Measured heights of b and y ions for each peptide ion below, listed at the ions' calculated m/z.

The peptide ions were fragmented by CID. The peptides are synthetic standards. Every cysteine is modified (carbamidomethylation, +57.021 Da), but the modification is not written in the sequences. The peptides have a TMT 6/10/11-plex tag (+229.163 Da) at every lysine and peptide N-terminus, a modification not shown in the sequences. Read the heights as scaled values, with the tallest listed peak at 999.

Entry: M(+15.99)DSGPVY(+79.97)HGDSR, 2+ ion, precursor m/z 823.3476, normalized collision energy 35
262.151 130 y2
377.206 90 b1
434.199 20 y4
457.182 10 y7++
492.233 150 b2
534.219 20 y9++
571.258 60 y5
579.265 60 b3
606.752 20 b8++
635.248 30 y11++
636.286 60 b4
692.776 50 b10++
733.339 120 b5
736.292 100 b11++
814.288 999 y6
832.407 20 b6
1010.409 50 y8
1067.431 40 y9
1075.437 40 b7
1154.463 260 y10
1212.496 30 b8
1269.517 40 b9
1384.544 200 b10
1471.576 50 b11

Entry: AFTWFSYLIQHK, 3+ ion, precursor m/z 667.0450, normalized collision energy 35
257.171 170 y2++
301.207 20 b1
321.200 30 y3++
376.276 529 y1
377.742 170 y4++
434.284 90 y5++
448.276 40 b2
513.335 999 y2
515.816 70 y6++
549.323 60 b3
559.332 60 y7++
632.866 30 y8++
641.393 549 y3
735.403 190 b4
754.477 360 y4
776.430 20 y10++
812.430 130 b11++
849.964 80 y11++
867.561 80 y5
882.471 120 b5
969.503 160 b6
1117.657 10 y7
1132.567 280 b7
1245.651 250 b8
1358.735 130 b9
1486.793 90 b10

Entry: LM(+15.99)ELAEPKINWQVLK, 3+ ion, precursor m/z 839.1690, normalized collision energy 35
376.276 111 y1
489.360 111 y2
588.428 111 y3
693.907 55 b8++
716.487 111 y4
750.449 111 b9++
792.505 999 y9++
803.453 55 b5
807.470 222 b10++
892.545 111 y11++
900.510 55 b11++
902.566 55 y5
932.496 278 b6
949.087 55 y12++
964.539 55 b12++
1014.074 111 b13++
1016.609 111 y6
1070.616 111 b14++
1087.126 111 y14++

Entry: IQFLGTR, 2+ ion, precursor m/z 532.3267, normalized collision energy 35
175.119 220 y1
276.167 30 y2
333.188 70 y3
343.254 320 b1
361.203 10 y6++
446.272 120 y4
471.313 460 b2
593.341 210 y5
618.381 659 b3
721.399 999 y6
731.465 729 b4
788.487 380 b5
889.534 400 b6

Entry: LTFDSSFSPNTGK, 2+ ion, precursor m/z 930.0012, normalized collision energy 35
343.254 100 b1
376.276 60 y1
416.740 20 y6++
433.297 100 y2
444.302 100 b2
534.345 80 y3
591.370 70 b3
634.820 10 y10++
648.388 30 y4
706.397 999 b4
745.441 589 y5
793.429 120 b5
832.473 300 y6
880.461 140 b6
979.541 140 y7
1027.530 170 b7
1066.573 130 y8
1114.562 320 b8
1153.605 819 y9
1268.632 130 y10
1325.657 50 b10
1415.700 110 y11
1426.705 50 b11
1483.727 40 b12
1516.748 190 y12